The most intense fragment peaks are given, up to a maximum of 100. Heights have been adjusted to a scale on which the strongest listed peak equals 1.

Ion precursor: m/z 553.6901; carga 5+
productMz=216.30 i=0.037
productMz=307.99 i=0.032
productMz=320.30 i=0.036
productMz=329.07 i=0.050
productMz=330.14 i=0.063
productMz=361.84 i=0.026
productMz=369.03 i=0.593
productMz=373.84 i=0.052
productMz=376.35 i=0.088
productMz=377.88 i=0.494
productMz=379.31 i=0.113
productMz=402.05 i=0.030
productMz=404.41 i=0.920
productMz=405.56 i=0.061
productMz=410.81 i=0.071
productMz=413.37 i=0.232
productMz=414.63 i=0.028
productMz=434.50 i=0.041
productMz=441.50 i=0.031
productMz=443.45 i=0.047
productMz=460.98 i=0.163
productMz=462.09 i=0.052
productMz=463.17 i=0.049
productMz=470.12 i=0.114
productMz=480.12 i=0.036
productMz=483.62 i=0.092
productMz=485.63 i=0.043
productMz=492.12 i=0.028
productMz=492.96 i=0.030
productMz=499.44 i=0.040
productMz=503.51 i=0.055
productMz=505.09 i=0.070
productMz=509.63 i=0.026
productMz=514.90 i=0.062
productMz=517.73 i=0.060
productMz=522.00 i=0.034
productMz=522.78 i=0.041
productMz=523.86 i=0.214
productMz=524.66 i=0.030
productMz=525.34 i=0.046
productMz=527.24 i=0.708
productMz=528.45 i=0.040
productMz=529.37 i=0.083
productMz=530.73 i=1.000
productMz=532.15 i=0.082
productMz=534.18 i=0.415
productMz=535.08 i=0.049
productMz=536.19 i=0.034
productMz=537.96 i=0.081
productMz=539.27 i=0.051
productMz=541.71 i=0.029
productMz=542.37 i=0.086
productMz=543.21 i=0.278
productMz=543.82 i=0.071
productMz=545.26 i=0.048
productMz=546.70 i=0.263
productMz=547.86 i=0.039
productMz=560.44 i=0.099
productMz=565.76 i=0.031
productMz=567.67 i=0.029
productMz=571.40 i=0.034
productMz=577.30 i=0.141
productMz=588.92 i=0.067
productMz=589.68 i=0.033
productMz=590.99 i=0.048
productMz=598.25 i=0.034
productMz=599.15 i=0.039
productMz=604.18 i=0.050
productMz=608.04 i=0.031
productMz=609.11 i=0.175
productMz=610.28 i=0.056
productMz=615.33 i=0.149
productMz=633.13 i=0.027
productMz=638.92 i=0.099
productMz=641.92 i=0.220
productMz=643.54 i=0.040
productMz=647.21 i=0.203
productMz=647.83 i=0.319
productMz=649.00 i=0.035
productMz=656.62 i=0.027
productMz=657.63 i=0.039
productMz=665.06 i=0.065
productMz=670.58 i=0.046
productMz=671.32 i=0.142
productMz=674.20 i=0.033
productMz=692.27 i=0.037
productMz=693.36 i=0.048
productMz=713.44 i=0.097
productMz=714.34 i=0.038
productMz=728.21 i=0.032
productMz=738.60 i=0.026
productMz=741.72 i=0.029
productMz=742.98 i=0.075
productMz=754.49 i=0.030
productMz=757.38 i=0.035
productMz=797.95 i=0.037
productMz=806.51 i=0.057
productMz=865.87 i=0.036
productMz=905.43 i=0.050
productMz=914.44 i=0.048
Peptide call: [TMT6plex]-AAS[Phospho]PPSYTLDLGESQLAPPPSK[TMT6plex] (0.85); else [TMT6plex]-AASPPS[Phospho]YTLDLGESQLAPPPSK[TMT6plex] (0.05); else [TMT6plex]-AASPPSY[Phospho]TLDLGESQLAPPPSK[TMT6plex] (0.05)
These differ only in where the modification sits.
Modified residues: a TMT 6/10/11-plex tag on the N-terminus, phosphorylation on S3 and a TMT 6/10/11-plex tag on K22; Chemical formula: C115[13C]8H197N26[15N]2O41P; Theoretical neutral mass: 2763.4138 Da; Share of listed intensity explained: 19%; Bonds covered: 9 of 21; Protein: Striatin-interacting proteins 2 (Strip2, Q8C9H6); Taxon: Mus musculus; Precursor neutral mass: 2763.414 Da
Interpreted peaks for the leading candidate:
376.35 → y1
377.88 → y5^2
413.37 → y6^2
470.12 → y7^2
534.18 → precursor-98^5
539.27 → b3
542.37 → y3-18
560.44 → y3
577.30 → y9^2
641.92 → y10^2
713.44 → b11^2
754.49 → y5

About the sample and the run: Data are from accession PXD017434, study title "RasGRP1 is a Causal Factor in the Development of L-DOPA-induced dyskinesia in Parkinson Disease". Sample source (organism): Mus musculus. Experimental condition: material: striatum; treatment: L-DOPA; extract: phosphopeptide enrichment (Fe-NTA). The peptides come from proteins digested with trypsin. Tandem mass spectra were obtained on Orbitrap Fusion by means of CID fragmentation. The fragment scans are low resolution (about ±0.5 m/z).